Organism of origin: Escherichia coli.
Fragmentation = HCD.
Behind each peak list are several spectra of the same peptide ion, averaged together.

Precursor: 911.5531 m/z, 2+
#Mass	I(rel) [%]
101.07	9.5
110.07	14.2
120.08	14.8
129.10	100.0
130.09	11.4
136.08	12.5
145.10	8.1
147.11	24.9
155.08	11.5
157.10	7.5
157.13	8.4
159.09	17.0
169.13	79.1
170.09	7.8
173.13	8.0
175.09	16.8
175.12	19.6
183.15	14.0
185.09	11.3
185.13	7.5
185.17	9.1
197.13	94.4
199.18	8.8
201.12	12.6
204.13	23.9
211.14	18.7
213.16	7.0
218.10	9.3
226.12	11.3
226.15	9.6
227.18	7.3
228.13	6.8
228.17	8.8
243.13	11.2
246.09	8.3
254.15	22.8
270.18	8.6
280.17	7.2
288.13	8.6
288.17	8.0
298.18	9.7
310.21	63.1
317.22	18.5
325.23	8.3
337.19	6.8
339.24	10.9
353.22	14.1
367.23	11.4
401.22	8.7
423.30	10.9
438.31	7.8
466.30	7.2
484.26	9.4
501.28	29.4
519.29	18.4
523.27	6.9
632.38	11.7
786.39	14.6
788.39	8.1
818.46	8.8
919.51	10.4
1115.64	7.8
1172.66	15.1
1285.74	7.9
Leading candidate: VKPVLLGPVTWLW(ox)LGK
Reliability: very strong
Bond coverage: 12 of 15
Protein match: 5-methyltetrahydropteroyltriglutamate--homocysteine methyltransferase (metE, P25665)
Protein's organism: Escherichia coli
Matched peaks: 129.10 y1-H2O | 310.21 internal-PVL | 501.28 y8-NH3 2+ | 147.11 y1 | 204.13 y2 | 254.15 internal-GPV | 211.14 b2-NH3 | 317.22 y3 | 519.29 y4 | 159.09 imm(W) | 1172.66 y10 | 632.38 y5 | 130.09 y1-NH3 | 367.23 internal-LGPV | 423.30 internal-PVLL | 919.51 y7 | 298.18 internal-PVT | 484.26 internal-PVTW | 228.17 b2 | 818.46 y6 | 401.22 internal-TWL | 325.23 b3 | 1285.74 y11 | 438.31 internal-KPVL | 1115.64 y9 | 280.17 internal-PVT-H2O